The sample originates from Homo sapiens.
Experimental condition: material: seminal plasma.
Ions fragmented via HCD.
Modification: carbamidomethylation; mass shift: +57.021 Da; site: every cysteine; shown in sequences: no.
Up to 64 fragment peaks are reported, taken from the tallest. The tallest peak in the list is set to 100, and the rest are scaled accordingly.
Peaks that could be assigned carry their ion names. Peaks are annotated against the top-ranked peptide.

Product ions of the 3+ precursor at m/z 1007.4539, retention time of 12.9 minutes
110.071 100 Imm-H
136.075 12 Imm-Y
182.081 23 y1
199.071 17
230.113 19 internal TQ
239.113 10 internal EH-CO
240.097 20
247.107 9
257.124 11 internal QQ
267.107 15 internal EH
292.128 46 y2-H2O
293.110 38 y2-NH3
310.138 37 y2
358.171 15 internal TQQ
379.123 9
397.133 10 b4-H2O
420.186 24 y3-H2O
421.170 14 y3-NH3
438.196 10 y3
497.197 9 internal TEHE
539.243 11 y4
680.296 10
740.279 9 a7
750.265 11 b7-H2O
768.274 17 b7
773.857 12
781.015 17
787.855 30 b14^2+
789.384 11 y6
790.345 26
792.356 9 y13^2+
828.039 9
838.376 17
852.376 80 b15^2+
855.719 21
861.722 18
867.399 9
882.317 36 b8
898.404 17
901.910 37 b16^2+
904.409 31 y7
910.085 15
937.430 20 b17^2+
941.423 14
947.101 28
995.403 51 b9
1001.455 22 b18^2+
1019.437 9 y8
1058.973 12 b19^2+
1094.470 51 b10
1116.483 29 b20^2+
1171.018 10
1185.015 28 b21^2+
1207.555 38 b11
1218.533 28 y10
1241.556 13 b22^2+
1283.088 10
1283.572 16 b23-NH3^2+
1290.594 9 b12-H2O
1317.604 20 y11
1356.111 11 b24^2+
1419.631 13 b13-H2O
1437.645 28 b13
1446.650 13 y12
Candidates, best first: {"[-17.0265]-QESSESHNIVITEHEVAQDDHLTQQY": "99%"}
Monoisotopic mass: 3019.3432 Da | Share of listed intensity explained: 79% | Protein: Semenogelin-2 (SEMG2, Q02383) | Species: Homo sapiens | Observed mass: 3019.340 Da | Order not shown by the fragments: Q1-H7, T12-E13